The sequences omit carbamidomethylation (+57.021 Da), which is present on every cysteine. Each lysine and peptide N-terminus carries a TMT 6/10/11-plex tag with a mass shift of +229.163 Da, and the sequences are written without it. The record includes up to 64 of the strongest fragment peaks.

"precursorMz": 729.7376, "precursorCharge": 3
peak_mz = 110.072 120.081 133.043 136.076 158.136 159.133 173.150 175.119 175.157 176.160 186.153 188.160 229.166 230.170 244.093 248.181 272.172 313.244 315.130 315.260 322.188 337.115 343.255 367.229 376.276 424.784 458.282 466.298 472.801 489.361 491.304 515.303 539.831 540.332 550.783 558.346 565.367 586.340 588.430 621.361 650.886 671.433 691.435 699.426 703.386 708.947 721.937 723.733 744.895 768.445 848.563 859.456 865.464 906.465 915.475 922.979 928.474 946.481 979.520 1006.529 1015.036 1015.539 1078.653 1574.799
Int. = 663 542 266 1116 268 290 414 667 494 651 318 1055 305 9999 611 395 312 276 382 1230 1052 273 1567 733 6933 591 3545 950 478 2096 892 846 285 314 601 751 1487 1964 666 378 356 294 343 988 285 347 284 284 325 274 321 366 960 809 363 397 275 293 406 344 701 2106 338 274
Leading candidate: LDGALCSYTEKDK
Confidence: 99%
Could also be: none found
Chemical formula: C87[13C]12H162N19[15N]3O30S
Calculated mass: 2186.1862 Da
Intensity explained: 64%
Protein's organism: Mus musculus
Marked peaks: 376.276 -> y1; 491.304 -> y2; 848.563 -> y3; 424.784 -> y3 2+; 1078.653 -> y5; 539.831 -> y5 2+; 621.361 -> y6 2+; 744.895 -> y8 2+; 865.464 -> y11 2+; 922.979 -> y12 2+; 343.255 -> b1; 458.282 -> b2; 515.303 -> b3; 586.340 -> b4; 699.426 -> b5; 859.456 -> b6; 946.481 -> b7; 906.465 -> b12 2+; 928.474 -> b7-H2O; 315.260 -> a1; 558.346 -> a4; 671.433 -> a5; 723.733 -> parent-H2O 3+; 244.093 -> int. DGA; 703.386 -> int. TEKD; 133.043 -> immonium C(cam); 136.076 -> immonium Y; 230.170 -> intact tag; 540.332 -> y5 2+ isotope

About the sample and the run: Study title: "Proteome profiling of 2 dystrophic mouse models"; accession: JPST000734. Species: Mus musculus. Recorded for this sample: strain: C57BL/6 background; material: tibialis anterior muscle; health: mixed: healthy and Duchenne muscular dystrophy models; time: 16 weeks of age; multiplexed genotypes: wild type, mdx, mdx52 (3 mice each); fraction: IEF fraction 51. Proteolysis was carried out with trypsin. The instrument was Q Exactive, and the fragmentation method was HCD.